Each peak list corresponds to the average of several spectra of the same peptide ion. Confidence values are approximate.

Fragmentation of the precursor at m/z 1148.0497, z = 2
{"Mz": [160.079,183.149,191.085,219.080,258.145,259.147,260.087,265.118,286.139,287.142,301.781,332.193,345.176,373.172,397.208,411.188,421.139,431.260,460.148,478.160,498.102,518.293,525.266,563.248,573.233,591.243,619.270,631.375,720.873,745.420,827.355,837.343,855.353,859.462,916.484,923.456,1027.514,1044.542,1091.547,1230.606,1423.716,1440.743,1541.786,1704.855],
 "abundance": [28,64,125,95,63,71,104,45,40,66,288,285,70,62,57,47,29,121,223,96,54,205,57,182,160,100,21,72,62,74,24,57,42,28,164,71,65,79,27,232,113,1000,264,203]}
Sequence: SMSDGIYTPLGEQGNNLSVGQK
Confidence: firm, 99%
Stretches of unproven order: S1-M2, S3-D4, P9-L10, G11-E12, G20-K22
Peak annotations: {"1440.743": "y14", "332.193": "y3", "1541.786": "y15", "1230.606": "y12", "460.148": "b5-H2O", "518.293": "y5", "1704.855": "y16", "563.248": "a6", "916.484": "y9", "573.233": "b6-H2O", "191.085": "a2", "431.260": "y4", "1423.716": "y14-NH3", "260.087": "internal SDG", "591.243": "b6", "478.160": "b5", "219.080": "b2", "1044.542": "y10", "745.420": "y7", "631.375": "y6", "1027.514": "y10-NH3", "258.145": "y2-NH3", "373.172": "internal SDGI", "720.873": "y14²⁺", "397.208": "internal PLGE", "525.266": "internal PLGEQ", "837.343": "b8-H2O", "265.118": "internal YT", "855.353": "b8", "286.139": "internal DGI", "421.139": "b4", "859.462": "y8", "827.355": "a8"}

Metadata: Taxon: Escherichia coli. Fragmentation = HCD.